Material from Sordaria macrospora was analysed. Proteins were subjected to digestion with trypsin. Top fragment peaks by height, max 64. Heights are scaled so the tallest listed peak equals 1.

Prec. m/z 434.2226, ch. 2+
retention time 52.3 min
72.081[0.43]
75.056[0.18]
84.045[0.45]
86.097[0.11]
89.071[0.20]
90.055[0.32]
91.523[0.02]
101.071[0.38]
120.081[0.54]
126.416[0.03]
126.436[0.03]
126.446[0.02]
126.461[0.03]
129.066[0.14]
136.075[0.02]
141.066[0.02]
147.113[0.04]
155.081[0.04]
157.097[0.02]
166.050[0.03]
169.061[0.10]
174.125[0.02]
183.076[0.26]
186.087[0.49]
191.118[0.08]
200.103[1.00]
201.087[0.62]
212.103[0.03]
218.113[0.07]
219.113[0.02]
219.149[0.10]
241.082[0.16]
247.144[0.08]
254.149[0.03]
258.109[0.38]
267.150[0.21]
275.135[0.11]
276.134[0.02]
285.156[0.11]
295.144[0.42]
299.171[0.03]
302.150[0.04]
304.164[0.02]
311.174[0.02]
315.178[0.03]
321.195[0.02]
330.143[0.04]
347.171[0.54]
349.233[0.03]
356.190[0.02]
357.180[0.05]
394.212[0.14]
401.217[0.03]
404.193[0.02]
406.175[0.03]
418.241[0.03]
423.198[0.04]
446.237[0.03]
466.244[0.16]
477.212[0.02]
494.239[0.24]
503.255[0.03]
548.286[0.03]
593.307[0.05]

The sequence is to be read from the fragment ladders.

The precursor ion (m/z 434.2226, charge 2+) has a neutral mass of 866.431 Da.

y series, C-terminal residue first, counted from water plus a proton (19.018):
y1 90.055: +71.037 = A
y2 218.113: +128.058 = Q
y3 275.135: +57.022 = G
From the last y ion to the intact peptide (MH+): 592.30 = unidentified residues

b ions, from the N-terminus, starting at a proton (1.007):
b2 200.103: +199.096 = maybe A + Q; order not shown
b3 347.171: +147.068 = F
b4 494.239: +147.068 = F
b5 593.307: +99.068 = V
How far from the last b ion to MH+ minus water? 256.12 = possibly Q + Q

Sequence with mass gaps: [199.096]FFVGQA.

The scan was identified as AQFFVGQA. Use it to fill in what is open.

AQ weighs 199.096, for the gap of 199.096.
The whole peptide comes to 866.429 Da, against 866.431 measured.

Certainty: 99%
Interpreted peaks:
b2	200.103
y2-NH3	201.087
F immonium	120.081
b3	347.171
int GQ	186.087
Q-NH3 immonium	84.045
V immonium	72.081
int FF	295.144
Q immonium	101.071
y3-NH3	258.109
y1	90.055
b2-NH3	183.076
b4	494.239
int FF-CO	267.150
a4	466.244
int FFV	394.212
int VGQ	285.156
y3	275.135
int FV-CO	219.149
int FV	247.144
y2	218.113
b5	593.307
y4-NH3	357.180
b3-NH3	330.143
b4-NH3	477.212
y4-H2O	356.190
int FVG	304.164
int QF	276.134
int VG	157.097